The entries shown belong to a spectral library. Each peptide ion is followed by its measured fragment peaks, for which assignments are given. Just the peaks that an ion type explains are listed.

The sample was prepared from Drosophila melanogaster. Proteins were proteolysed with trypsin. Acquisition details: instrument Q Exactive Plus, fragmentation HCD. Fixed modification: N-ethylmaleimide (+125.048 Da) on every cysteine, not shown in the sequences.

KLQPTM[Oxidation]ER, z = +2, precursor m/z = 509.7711
84.082 100 immonium K-17
86.097 29 immonium L/I
101.072 17 immonium Q
112.087 10 immonium R-17
175.119 44 y1
224.176 14 b2-18
225.159 10 b2-17
242.186 13 b2
352.235 25 b3-18
353.217 17 b3-17
370.245 34 b3
380.176 19 y6-18^2
477.772 87 parent-64^2
501.257 20 parent-17^2
585.301 46 y5-64
649.296 74 y5
713.357 12 y6-64
777.355 32 y6
890.439 17 y7
Probability correct: 99%